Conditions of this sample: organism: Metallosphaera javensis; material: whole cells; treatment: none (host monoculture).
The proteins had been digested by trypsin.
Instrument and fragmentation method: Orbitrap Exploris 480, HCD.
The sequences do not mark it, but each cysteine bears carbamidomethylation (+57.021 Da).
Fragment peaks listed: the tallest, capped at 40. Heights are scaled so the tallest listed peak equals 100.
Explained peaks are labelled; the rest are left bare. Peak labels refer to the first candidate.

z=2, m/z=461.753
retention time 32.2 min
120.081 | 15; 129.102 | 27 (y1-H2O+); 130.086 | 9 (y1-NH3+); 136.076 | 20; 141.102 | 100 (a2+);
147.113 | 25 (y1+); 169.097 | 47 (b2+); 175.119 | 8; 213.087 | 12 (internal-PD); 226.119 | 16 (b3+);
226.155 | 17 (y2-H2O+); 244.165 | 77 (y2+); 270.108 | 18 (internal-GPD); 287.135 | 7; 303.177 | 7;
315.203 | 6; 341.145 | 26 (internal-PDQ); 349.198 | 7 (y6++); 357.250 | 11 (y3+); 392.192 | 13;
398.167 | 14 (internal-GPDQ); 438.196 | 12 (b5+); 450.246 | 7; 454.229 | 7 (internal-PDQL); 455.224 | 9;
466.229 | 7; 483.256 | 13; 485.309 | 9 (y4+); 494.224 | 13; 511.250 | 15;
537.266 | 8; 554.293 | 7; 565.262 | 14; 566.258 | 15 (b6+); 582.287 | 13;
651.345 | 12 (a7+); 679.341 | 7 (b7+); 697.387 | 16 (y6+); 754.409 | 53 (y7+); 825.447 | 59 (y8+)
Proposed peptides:
1. PAGPDQLPK (confidence 0.99)
Modifications: none | Calculated mass: 921.4920 Da | Backbone bonds with an ion: 7 of 8 | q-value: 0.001 | Neutral mass: 921.491 Da | Peptide ends: one end was not made by the enzyme | Stretches of unproven order: P4-D5